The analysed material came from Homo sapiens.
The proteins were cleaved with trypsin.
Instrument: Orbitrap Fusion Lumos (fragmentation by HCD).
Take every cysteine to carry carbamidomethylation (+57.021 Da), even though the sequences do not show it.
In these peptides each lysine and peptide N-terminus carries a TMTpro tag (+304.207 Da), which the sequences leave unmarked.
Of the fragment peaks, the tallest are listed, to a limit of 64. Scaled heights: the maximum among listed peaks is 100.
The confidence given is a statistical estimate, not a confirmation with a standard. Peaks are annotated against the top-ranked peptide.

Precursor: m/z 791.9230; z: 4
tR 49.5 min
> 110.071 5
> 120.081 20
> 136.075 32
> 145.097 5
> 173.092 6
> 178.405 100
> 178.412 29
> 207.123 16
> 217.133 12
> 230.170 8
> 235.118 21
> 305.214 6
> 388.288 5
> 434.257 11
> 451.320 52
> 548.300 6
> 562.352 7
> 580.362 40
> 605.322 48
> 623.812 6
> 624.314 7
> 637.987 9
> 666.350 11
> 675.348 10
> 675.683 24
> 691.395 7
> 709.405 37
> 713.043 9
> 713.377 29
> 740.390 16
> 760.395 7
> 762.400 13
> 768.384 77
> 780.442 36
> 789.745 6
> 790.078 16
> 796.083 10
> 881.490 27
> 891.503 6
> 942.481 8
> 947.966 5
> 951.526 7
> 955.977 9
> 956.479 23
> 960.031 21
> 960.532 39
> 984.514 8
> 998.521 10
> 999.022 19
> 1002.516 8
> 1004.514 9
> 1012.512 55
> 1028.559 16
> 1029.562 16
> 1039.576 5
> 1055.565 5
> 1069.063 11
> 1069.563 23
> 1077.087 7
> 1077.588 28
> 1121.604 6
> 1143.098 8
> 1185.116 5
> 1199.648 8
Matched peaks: 110.071 [immonium H], 120.081 [immonium F], 136.075 [immonium Y], 145.097 [int. TA-CO], 173.092 [int. TA], 207.123 [int. PH-CO], 235.118 [int. PH], 305.214 [tag ion], 434.257 [b1], 451.320 [y1], 548.300 [b2], 562.352 [y2-H2O], 580.362 [y2], 605.322 [b3], 623.812 [b8++], 624.314 [b8++ isotope], 675.348 [b16+++], 675.683 [b16+++ isotope], 691.395 [y3-H2O], 709.405 [y3], 713.043 [b17+++], 740.390 [a4], 768.384 [b4], 780.442 [y4], 881.490 [y5], 951.526 [y15-NH3++], 955.977 [b15++], 960.031 [y15++], 960.532 [y15++ isotope], 984.514 [a6], 1012.512 [b6], 1028.559 [y6], 1029.562 [y6 isotope], 1055.565 [precursor+++], 1069.063 [b17++], 1069.563 [b17++ isotope], 1077.087 [y17++]
Top hit: ENGYPFPHPERPGGAIIFTAEEK (99%)
Modified residues: only the fixed ones | Calculated mass: 3163.6588 Da | Cleavages seen: 14 of 22 | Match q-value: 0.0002 | From protein: RNA exonuclease 1 homolog (REXO1, Q8N1G1) | Species: Homo sapiens | Observed mass: 3163.663 Da | Order not shown by the fragments: P5-F6, P7-H8, P9-A15